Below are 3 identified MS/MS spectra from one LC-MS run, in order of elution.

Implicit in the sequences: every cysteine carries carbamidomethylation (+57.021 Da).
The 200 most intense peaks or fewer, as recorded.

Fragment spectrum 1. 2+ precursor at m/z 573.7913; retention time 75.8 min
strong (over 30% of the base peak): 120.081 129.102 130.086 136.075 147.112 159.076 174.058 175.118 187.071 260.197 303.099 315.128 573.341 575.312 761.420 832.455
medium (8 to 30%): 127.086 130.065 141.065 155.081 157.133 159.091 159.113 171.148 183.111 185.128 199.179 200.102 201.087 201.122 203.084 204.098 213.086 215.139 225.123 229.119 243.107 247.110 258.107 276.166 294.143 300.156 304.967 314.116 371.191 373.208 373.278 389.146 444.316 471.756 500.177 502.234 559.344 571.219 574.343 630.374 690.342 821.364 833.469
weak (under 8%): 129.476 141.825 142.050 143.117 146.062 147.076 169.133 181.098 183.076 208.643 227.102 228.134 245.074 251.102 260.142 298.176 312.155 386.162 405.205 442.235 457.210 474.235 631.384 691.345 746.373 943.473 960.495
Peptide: N(+0.98)AQAMADALLK
Confidence: good, 95%
Also possible: -
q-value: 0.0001; Protein match: Serine hydroxymethyltransferase, mitochondrial (Shmt2, Q9CZN7); Organism: Mus musculus; Observed mass: 1145.568 Da
Fragment matches: a(2)+ = 159.076, y(1)+ = 147.112, y(2)+ = 260.197, y(1)-H2O+ = 129.102, b(2)+ = 187.071, y(1)-NH3+ = 130.086, y(8)+ = 832.455, y(7)+ = 761.420, b(3)+ = 315.128, y(6)+ = 630.374, y(4)+ = 444.316, int(ADAL) = 371.191, int(DAL) = 300.156, y(5)+ = 559.344, y(9)-H2O++ = 471.756, int(ADA) = 258.107, b(5)-NH3+ = 500.177, int(AMAD) = 389.146, b(6)-NH3+ = 571.219, y(3)+ = 373.278, b(4)+ = 386.162, y(9)-NH3+ = 943.473

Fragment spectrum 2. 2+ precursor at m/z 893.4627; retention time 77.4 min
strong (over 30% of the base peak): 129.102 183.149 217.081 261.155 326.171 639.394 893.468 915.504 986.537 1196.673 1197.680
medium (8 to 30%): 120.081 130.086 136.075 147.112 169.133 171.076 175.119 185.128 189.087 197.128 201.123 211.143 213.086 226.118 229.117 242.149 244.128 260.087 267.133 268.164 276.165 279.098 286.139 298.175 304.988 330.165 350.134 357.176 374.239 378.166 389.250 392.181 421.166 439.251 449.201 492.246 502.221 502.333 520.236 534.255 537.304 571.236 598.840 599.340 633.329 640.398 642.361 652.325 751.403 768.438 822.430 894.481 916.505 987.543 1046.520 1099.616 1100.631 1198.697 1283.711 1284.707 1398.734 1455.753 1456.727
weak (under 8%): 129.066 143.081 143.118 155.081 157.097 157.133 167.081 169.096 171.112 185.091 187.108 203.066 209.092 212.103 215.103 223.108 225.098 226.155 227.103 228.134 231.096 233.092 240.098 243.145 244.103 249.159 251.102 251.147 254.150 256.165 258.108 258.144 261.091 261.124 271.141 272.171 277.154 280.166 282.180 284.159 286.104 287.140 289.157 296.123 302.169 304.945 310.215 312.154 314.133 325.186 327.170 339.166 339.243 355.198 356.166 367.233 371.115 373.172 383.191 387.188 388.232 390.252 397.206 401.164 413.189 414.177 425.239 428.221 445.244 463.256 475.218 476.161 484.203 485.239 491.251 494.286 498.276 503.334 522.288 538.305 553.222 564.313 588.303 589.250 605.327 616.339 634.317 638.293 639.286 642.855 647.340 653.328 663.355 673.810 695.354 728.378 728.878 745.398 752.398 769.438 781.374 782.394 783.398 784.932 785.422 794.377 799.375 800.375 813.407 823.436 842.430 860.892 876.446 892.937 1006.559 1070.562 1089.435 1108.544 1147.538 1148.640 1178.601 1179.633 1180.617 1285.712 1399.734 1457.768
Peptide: TDLGDSPLAFEHILTR selected as M+1
Confidence: firm, 99%
Also possible: -
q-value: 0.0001; Protein match: Sortilin-related receptor (Sorl1, O88307); Organism: Mus musculus; Observed mass: 1784.911 Da (M+1 peak)
Fragment matches: y(10)+ = 1196.673, y(10)+ iso1 = 1197.680, y(8)+ = 986.537, y(7)+ = 915.504, b(2)+ = 217.081, y(5)+ = 639.394, int(DLG) = 286.139, y(11)+ = 1283.711, y(6)+ = 768.438, y(1)+ = 175.119, y(13)+ = 1455.753, y(10)++ = 598.840, y(8)+ iso1 = 987.543, y(7)+ iso1 = 916.505, y(3)+ = 389.250, y(11)+ iso1 = 1284.707, y(9)+ = 1099.616, y(11)++ = 642.361, a(2)+ = 189.087, y(10)++ iso1 = 599.340, y(12)+ = 1398.734, y(4)+ = 502.333, y(6)-NH3+ = 751.403, y(2)+ = 276.165, immonium F = 120.081, int(GDS) = 260.087, int(SPL) = 298.175, b(3)+ = 330.165, b(6)-H2O+ = 571.236, y(5)+ iso1 = 640.398, b(5)+ = 502.221, y(6)+ iso1 = 769.438, int(LGDS) = 373.172, b(6)+ = 589.250, y(12)+ iso1 = 1399.734, int(PLA) = 282.180, b(5)-H2O+ = 484.203, int(GDS) iso1 = 261.091, y(13)++ = 728.378, int(DLG) iso1 = 287.140, b(3)-H2O+ = 312.154, y(11)+ iso2 = 1285.712, int(PLAFEH) = 695.354, y(3)+ iso1 = 390.252, y(13)++ iso1 = 728.878, int(SPL-H2O) = 280.166, y(4)+ iso1 = 503.334, y(10)-NH3+ = 1179.633, b(4)+ = 387.188, y(14)++ = 784.932, b(8)-H2O+ = 781.374, int(DLGD) = 401.164, b(8)+ iso1 = 800.375, b(8)+ = 799.375, y(15)++ = 842.430, int(FEH) = 414.177, a(3)+ = 302.169

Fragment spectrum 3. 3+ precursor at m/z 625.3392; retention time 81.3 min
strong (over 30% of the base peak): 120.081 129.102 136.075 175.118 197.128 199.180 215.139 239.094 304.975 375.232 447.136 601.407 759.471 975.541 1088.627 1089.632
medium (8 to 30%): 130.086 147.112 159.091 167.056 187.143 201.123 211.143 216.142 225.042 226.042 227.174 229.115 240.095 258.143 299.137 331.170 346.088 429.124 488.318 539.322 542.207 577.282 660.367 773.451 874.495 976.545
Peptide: ILDDDTIITTLEN(+0.98)LKR
Confidence: good, 85%
Also possible: anything else - speculative, 15%
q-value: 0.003; Protein match: Cytoplasmic dynein 1 heavy chain 1 (Dync1h1, Q9JHU4); Organism: Mus musculus; Observed mass: 1872.996 Da
Fragment matches: a(2)+ = 199.180, y(1)+ = 175.118, y(8)+ = 975.541, y(9)+ = 1088.627, int(DDDT) = 447.136, y(9)+ iso1 = 1089.632, y(8)+ iso1 = 976.545, b(2)+ = 227.174, int(DDD) = 346.088, y(6)+ = 773.451, y(7)+ = 874.495, y(5)+ = 660.367

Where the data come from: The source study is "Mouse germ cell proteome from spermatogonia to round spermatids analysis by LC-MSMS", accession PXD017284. Biological source: Mus musculus. Digestion enzyme: trypsin. MS2 spectra: HCD, acquired on Q Exactive HF.